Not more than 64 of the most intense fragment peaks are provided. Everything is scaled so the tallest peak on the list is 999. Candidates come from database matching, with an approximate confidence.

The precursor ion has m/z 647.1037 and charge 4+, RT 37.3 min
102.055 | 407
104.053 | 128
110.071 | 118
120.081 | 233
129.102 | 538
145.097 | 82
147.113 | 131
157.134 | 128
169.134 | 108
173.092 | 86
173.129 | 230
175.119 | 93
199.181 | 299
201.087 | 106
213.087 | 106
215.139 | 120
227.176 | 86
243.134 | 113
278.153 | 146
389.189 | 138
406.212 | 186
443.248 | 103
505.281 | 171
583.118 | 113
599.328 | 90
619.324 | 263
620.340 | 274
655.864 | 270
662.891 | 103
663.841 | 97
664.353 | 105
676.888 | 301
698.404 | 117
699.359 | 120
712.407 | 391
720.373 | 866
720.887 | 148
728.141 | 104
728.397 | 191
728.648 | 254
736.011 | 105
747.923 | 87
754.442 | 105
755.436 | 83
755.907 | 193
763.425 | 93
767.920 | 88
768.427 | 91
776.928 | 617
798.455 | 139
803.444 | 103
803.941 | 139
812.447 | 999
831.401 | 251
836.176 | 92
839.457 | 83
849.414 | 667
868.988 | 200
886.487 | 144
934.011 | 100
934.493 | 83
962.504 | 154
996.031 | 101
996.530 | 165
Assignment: LISHRFKLDEIAEALETNVQMK
Probability correct: 99%
Lower-ranked matches: nothing close
Modified residues: none
Error: +6.7 ppm
Share of listed intensity explained: 68%
Backbone bonds with an ion: 14 of 21
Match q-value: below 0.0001
From protein: Alcohol dehydrogenase zinc-binding domain protein (Amuc_2116, B2UPP7)
Protein positions: 338-359
Order taken from the database: S3-F6, K7-E10
Labelled peaks:
immonium E 102.055
immonium M 104.053
immonium H 110.071
immonium F 120.081
y1-H2O 129.102
y1 147.113
internal AE-CO 173.092
a2 199.181
internal AE 201.087
internal EI-CO 215.139
b2 227.176
internal EI 243.134
y2 278.153
y3-NH3 389.189
y3 406.212
y4 505.281
y5 619.324
b10++ 620.340
b11++ 676.888
b12++ 712.407
y6 720.373
b6 754.442
b13-H2O++ 767.920
b13-H2O++ 13C 768.427
b13++ 776.928
b14-H2O++ 803.444
b14-NH3++ 803.941
b14++ 812.447
y7-H2O 831.401
y7 849.414
b15++ 868.988
y8 962.504

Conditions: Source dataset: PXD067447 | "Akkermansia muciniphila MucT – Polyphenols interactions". Material from Akkermansia muciniphila ATCC BAA-835 was analysed. Sample details: strain: MucT (ATCC BAA-835); material: cells; medium: basal medium; treatment: vehicle control; time: 21 h. Protease used: trypsin. The instrument in this experiment was Orbitrap Exploris 480; ions were fragmented by HCD.